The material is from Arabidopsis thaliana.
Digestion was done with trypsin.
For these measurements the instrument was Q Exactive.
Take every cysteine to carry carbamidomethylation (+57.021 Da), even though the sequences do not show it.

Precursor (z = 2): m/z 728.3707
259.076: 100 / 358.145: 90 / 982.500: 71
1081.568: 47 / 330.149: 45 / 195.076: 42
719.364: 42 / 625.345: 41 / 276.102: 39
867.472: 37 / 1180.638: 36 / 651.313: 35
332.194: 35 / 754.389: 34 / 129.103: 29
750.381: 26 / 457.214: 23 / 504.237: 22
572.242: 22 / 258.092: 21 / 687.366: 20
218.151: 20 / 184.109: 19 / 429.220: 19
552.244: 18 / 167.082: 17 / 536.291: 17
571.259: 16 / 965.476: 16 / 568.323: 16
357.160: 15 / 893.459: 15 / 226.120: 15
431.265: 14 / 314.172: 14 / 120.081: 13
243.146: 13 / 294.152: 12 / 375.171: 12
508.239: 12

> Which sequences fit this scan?
QM(+15.99)VVDIEGHVNKA
P(correct): 99%

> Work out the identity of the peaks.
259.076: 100 b2-NH3 / 358.145: 90 b3-NH3 / 982.500: 71 y9
1081.568: 47 y10 / 330.149: 45 n/a / 195.076: 42 n/a
719.364: 42 prec-H2O++ / 625.345: 41 y6 / 276.102: 39 b2
867.472: 37 y8 / 1180.638: 36 y11 / 651.313: 35 n/a
332.194: 35 y3 / 754.389: 34 y7 / 129.103: 29 n/a
750.381: 26 n/a / 457.214: 23 b4-NH3 / 504.237: 22 b9-H2O++
572.242: 22 b5-NH3 / 258.092: 21 b2-H2O / 687.366: 20 n/a
218.151: 20 y2 / 184.109: 19 n/a / 429.220: 19 n/a
552.244: 18 n/a / 167.082: 17 n/a / 536.291: 17 n/a
571.259: 16 b5-H2O / 965.476: 16 y9-NH3 / 568.323: 16 y5
357.160: 15 b3-H2O / 893.459: 15 n/a / 226.120: 15 n/a
431.265: 14 y4 / 314.172: 14 internal-VVD / 120.081: 13 n/a
243.146: 13 internal-NK / 294.152: 12 n/a / 375.171: 12 b3
508.239: 12 n/a

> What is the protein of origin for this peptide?
AT4G23670 protein (At4g23670, Q9SUR0), residues 139 to 151; number of other genes with the same peptide: 1.

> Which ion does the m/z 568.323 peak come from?
m/z 568.323 is identified as y5, representing the last 5 residues (HVNKA), charge 1+.

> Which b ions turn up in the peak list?
b2 and b3.

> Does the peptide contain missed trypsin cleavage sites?
The sequence shows 1: after K12.